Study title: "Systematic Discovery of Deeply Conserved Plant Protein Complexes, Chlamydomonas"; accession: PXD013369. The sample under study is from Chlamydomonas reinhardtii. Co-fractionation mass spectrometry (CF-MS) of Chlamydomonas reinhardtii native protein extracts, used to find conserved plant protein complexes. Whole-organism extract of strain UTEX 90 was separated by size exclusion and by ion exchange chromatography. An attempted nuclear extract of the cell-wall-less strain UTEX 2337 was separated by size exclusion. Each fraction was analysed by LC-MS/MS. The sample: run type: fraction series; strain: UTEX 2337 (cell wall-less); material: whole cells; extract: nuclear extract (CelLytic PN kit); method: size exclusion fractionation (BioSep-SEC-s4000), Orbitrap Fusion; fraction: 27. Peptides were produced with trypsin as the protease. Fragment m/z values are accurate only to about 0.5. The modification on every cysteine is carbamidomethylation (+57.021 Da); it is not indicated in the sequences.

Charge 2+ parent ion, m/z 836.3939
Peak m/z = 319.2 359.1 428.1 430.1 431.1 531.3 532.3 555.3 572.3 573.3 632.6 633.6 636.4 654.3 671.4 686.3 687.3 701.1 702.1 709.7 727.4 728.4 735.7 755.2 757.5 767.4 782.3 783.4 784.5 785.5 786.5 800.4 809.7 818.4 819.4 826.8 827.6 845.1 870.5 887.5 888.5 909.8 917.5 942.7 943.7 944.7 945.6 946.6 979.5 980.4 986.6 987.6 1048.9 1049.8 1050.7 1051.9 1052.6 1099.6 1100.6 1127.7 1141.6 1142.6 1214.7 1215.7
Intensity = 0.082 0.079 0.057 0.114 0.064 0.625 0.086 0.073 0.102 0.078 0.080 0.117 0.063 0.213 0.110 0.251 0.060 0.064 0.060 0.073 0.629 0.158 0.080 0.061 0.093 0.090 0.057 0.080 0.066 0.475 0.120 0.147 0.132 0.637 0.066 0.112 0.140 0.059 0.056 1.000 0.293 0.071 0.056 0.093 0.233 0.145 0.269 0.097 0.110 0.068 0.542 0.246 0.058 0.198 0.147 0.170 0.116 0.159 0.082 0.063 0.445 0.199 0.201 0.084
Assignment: GWDVDIVCPVPDGSR (prob. 99%)
PTMs: only the fixed ones | Molecular formula: C72H110N20O24S | Theoretical neutral mass: 1670.7723 Da | Precursor error: +0.6 ppm | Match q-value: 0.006 | Protein's organism: Chlamydomonas reinhardtii | Measured neutral mass: 1670.773 Da
Assignments:
319.2: y3
531.3: y5
727.4: y7
887.5: y8
986.6: y9
1099.6: y10
1214.7: y11
359.1: b3
573.3: b5
686.3: b6
785.5: b7
945.6: b8
1141.6: b10
870.5: y8-NH3
555.3: b5-H2O
767.4: b7-H2O
757.5: a7
917.5: a8
827.6: precursor-H2O++
532.3: y5 iso1
687.3: b6 iso1
728.4: y7 iso1
786.5: b7 iso1
888.5: y8 iso1
946.6: b8 iso1
987.6: y9 iso1
1100.6: y10 iso1
1142.6: b10 iso1
1215.7: y11 iso1